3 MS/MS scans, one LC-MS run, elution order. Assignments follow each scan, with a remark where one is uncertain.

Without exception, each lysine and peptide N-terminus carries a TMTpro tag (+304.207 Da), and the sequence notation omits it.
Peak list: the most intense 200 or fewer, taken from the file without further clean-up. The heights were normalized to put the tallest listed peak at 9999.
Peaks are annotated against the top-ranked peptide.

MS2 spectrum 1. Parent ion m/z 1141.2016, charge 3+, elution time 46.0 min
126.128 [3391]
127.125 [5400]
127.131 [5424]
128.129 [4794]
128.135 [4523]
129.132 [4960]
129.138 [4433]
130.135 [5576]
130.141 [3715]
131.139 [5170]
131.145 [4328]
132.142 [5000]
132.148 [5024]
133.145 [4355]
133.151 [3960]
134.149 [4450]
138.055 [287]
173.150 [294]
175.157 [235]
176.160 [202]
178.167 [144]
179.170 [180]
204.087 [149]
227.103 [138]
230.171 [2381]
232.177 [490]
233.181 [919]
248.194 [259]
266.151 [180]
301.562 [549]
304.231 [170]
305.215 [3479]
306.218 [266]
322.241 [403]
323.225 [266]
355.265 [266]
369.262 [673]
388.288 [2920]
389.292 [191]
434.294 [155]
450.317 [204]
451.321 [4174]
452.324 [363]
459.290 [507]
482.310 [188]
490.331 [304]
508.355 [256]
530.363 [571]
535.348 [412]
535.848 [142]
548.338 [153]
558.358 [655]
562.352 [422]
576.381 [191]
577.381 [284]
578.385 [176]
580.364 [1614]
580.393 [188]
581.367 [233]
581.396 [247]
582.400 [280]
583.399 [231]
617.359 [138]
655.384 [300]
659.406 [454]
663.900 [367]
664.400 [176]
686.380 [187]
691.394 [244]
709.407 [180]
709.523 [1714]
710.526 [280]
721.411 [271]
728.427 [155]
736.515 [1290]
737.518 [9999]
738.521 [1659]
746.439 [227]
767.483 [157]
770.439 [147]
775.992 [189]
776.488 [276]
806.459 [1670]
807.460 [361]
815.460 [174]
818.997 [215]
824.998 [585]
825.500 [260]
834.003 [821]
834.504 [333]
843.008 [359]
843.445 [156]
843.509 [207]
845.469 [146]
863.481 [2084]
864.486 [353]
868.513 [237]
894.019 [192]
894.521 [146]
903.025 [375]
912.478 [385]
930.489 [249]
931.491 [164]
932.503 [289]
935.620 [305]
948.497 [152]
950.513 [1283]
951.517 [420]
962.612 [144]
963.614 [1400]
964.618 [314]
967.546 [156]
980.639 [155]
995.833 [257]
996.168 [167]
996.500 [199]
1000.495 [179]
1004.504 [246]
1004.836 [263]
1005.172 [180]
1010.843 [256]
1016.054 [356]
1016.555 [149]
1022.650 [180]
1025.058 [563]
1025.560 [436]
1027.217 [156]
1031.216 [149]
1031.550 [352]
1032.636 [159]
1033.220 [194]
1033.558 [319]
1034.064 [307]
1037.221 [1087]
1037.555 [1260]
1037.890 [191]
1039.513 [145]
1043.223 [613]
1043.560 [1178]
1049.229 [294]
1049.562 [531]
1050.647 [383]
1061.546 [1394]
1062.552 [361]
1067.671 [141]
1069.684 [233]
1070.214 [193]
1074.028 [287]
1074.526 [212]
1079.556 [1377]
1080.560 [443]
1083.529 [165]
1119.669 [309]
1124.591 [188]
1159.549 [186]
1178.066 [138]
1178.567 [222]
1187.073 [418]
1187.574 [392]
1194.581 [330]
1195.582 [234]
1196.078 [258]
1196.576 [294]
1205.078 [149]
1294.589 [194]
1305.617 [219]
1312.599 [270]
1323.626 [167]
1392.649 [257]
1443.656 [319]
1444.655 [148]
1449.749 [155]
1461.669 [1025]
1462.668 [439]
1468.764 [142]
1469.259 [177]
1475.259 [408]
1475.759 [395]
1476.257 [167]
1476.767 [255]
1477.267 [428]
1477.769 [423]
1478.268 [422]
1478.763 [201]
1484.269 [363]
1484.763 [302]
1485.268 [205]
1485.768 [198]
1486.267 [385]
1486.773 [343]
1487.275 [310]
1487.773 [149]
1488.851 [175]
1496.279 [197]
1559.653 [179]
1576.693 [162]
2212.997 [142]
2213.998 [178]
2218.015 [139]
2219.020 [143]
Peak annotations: y1 +K = 451.321 | y2 +E = 580.364 | y3 +E = 709.407 | y4 +P = 806.459 | y5 +G = 863.481 | y6 +S = 950.513 | y7 +E = 1079.556 | y8 +D = 1194.581 | y9 +E = 1323.626 | b1 +K = 737.518 | b1++ = 369.262 | b3 +PE = 963.614 | b3++ = 482.310 | b4 +S = 1050.647 | y1-NH3 = 434.294 | y2-H2O = 562.352 | y3-H2O = 691.394 | y5-H2O = 845.469 | y6-H2O = 932.503 | y7-H2O = 1061.546 | y9-H2O = 1305.617 | y10-H3PO4 = 1392.649 | y11-H3PO4 = 1559.653 | b4-H2O = 1032.636 | b5-H3PO4 = 1119.669 | b6-H3PO4++ = 776.488 | b7-H3PO4++ = 834.003 | a1 = 709.523 | a3 = 935.620 | a4 = 1022.650 | PE internal = 227.103 | KD internal = 548.338 | whole tag = 305.215 | tag reporter = 126.128 | tag reporter = 127.125 | tag reporter = 127.131 | tag reporter = 128.129 | tag reporter = 128.135 | tag reporter = 129.132 | tag reporter = 129.138 | tag reporter = 130.135 | tag reporter = 130.141 | tag reporter = 131.139 | tag reporter = 131.145 | tag reporter = 132.142 | tag reporter = 132.148 | tag reporter = 133.145 | tag reporter = 133.151 | tag reporter = 134.149 | whole tag isotope = 306.218 | y1 isotope = 452.324 | y2 isotope = 581.367 | a1 isotope = 710.526 | b1 isotope = 738.521 | y4 isotope = 807.460 | b7-H3PO4++ isotope = 834.504 | y5 isotope = 864.486 | y6 isotope = 951.517 | b3 isotope = 964.618 | y7-H2O isotope = 1062.552 | y7 isotope = 1080.560 | y8 isotope = 1195.582 | y8 2nd isotope = 1196.576
Peptide: KPESS(+79.97)KDS(+79.97)S(+79.97)EDESGPEEK
Confidence: 90%
Other contenders: KPES(+79.97)SKDS(+79.97)S(+79.97)EDESGPEEK (5%)
Same sequence; the site is what is uncertain.
Theoretical neutral mass: 3420.5770 Da
Bonds covered: 12 of 17
Measured neutral mass: 3420.583 Da

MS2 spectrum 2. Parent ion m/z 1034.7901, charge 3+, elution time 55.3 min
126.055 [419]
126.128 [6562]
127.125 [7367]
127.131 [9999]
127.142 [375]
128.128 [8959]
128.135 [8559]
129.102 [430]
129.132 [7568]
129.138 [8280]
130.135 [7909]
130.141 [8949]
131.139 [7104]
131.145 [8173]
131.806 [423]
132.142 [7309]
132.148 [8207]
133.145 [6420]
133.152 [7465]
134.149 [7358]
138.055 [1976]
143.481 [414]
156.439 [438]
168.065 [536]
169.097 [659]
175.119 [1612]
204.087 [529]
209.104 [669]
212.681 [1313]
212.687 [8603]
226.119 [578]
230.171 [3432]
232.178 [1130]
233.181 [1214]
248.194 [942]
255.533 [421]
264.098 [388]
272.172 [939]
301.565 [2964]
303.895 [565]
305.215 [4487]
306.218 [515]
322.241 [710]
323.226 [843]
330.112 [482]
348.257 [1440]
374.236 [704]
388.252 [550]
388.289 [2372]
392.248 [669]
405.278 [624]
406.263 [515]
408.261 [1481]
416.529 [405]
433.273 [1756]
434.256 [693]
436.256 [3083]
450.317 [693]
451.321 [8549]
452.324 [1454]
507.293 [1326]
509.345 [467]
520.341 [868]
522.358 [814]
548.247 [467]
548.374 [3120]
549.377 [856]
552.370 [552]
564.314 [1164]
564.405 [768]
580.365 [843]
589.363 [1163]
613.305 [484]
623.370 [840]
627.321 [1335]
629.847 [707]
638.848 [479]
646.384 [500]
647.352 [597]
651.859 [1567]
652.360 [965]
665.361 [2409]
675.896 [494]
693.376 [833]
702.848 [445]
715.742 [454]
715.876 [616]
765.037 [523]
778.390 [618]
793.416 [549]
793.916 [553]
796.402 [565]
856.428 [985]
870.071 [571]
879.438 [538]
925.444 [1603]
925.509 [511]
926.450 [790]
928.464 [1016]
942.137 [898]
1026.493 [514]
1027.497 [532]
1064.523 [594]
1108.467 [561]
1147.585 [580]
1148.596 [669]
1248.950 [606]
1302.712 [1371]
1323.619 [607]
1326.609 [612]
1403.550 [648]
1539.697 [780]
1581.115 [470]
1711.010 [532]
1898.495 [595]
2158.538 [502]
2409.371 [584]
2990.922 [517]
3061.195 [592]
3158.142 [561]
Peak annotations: y1 +K = 451.321 | b1 +M = 436.256 | b2 +A = 507.293 | b3 +G = 564.314 | b4 +T = 665.361 | b5 +M = 796.402 | b6 +E = 925.444 | b7 +T = 1026.493 | y2-H3PO4 = 520.341 | b4-H2O = 647.352 | b5-H2O = 778.390 | a1 = 408.261 | whole tag = 305.215 | tag reporter = 126.128 | tag reporter = 127.125 | tag reporter = 127.131 | tag reporter = 128.128 | tag reporter = 128.135 | tag reporter = 129.132 | tag reporter = 129.138 | tag reporter = 130.135 | tag reporter = 130.141 | tag reporter = 131.139 | tag reporter = 131.145 | tag reporter = 132.142 | tag reporter = 132.148 | tag reporter = 133.145 | tag reporter = 133.152 | tag reporter = 134.149 | whole tag isotope = 306.218 | y1 isotope = 452.324 | b6 isotope = 926.450 | b7 isotope = 1027.497
Peptide: MAGTMETSEM(+15.99)VNGAAEQRTS(+79.97)S(+79.97)K with an M+2 precursor
Confidence: 25%
Other contenders: MAGTMETSEM(+15.99)VNGAAEQRT(+79.97)SS(+79.97)K with an M+2 precursor (25%); MAGTMETS(+79.97)EM(+15.99)VN(+0.98)GAAEQRT(+79.97)SSK with an M+1 precursor (20%); MAGTMETS(+79.97)EM(+15.99)VNGAAEQRTSS(+79.97)K with an M+2 precursor (10%)
Measured neutral mass: 3101.348 Da (M+2 peak)

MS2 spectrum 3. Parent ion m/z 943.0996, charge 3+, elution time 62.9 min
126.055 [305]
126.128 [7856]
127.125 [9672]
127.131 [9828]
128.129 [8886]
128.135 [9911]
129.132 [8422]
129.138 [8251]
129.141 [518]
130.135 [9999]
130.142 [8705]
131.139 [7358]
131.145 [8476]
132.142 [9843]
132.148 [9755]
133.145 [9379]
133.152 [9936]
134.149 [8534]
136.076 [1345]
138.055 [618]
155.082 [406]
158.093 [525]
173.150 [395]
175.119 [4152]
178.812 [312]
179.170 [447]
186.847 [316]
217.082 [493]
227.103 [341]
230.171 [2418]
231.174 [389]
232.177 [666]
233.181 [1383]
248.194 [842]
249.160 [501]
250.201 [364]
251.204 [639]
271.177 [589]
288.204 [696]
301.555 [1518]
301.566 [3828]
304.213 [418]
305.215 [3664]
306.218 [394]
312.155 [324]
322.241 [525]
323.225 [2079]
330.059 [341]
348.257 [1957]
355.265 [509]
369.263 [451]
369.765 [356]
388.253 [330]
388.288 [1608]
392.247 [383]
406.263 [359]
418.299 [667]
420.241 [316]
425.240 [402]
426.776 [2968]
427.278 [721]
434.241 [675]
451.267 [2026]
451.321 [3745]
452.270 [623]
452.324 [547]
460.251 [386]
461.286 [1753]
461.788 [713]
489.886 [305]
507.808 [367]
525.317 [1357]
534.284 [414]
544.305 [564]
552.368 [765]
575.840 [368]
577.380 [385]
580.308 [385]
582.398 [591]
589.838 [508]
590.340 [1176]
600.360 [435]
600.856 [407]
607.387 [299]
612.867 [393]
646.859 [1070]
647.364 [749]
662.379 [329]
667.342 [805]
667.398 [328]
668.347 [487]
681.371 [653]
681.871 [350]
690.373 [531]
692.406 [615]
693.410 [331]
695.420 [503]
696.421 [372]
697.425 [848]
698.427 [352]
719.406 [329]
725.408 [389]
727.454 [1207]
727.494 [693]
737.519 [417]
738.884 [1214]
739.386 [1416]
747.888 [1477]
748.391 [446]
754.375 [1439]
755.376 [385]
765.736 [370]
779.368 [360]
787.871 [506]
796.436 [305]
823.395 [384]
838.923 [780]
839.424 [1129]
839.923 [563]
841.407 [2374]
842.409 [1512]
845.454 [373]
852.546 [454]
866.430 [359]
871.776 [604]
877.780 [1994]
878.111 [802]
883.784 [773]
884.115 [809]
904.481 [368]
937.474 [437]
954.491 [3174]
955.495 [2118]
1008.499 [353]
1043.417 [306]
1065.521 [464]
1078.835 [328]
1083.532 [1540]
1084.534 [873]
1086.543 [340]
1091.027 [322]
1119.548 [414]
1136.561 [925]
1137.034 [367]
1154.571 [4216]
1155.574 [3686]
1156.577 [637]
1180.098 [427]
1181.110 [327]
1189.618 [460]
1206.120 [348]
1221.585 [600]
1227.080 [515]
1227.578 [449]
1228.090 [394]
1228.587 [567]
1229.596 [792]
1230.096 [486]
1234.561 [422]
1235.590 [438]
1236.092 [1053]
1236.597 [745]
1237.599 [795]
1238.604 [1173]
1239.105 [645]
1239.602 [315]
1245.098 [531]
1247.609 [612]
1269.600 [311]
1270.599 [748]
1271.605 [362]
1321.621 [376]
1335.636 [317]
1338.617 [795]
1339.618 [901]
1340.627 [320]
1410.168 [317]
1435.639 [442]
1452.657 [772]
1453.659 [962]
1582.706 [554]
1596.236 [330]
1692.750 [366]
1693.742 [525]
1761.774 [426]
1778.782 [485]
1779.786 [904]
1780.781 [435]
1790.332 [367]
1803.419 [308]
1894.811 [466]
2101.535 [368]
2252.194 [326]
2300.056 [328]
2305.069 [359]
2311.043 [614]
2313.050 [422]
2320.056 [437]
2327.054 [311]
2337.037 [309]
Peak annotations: y1 +R = 175.119 | y2 +I = 288.204 | y3 +Y = 451.267 | y4 +E = 580.308 | y5 +S = 667.342 | y6 +S = 754.375 | y7 +S = 841.407 | y8 +L = 954.491 | y9 +E = 1083.532 | y10 +A = 1154.571 | y11 +D = 1269.600 | b1 +K = 737.519 | b1++ = 369.263 | b2 +D = 852.546 | b2++ = 426.776 | y1-NH3 = 158.093 | y2-NH3 = 271.177 | y3-NH3 = 434.241 | y7-H2O = 823.395 | y9-H2O = 1065.521 | y10-H2O = 1136.561 | y12-H3PO4 = 1338.617 | y13-H3PO4 = 1452.657 | b3-H3PO4++ = 461.286 | b4-H3PO4++ = 525.317 | b5-H3PO4++ = 589.838 | b6-H3PO4++ = 646.859 | b8-H3PO4++ = 787.871 | imm Y = 136.076 | whole tag = 305.215 | tag reporter = 126.128 | tag reporter = 127.125 | tag reporter = 127.131 | tag reporter = 128.129 | tag reporter = 128.135 | tag reporter = 129.132 | tag reporter = 129.138 | tag reporter = 129.141 | tag reporter = 130.135 | tag reporter = 130.142 | tag reporter = 131.139 | tag reporter = 131.145 | tag reporter = 132.142 | tag reporter = 132.148 | tag reporter = 133.145 | tag reporter = 133.152 | tag reporter = 134.149 | whole tag isotope = 306.218 | b1++ isotope = 369.765 | b2++ isotope = 427.278 | y3 isotope = 452.270 | b3-H3PO4++ isotope = 461.788 | b5-H3PO4++ isotope = 590.340 | b6-H3PO4++ isotope = 647.364 | y5 isotope = 668.347 | y6 isotope = 755.376 | y7 isotope = 842.409 | y8 isotope = 955.495 | y9 isotope = 1084.534 | y10 isotope = 1155.574 | y10 2nd isotope = 1156.577 | y11 isotope = 1270.599 | y11 2nd isotope = 1271.605 | y12-H3PO4 isotope = 1339.618 | y12-H3PO4 2nd isotope = 1340.627 | y13-H3PO4 isotope = 1453.659
Peptide: KDS(+79.97)QENS(+79.97)DAELSSSEYIR with an M+1 precursor
Confidence: 99%
Theoretical neutral mass: 2825.2655 Da
Bonds covered: 13 of 17
Measured neutral mass: 2826.277 Da (M+1 peak)

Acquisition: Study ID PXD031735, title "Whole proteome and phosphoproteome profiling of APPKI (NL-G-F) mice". organism=Mus musculus. Protease for the digest: trypsin. Data were collected with HCD fragmentation on Q Exactive HF.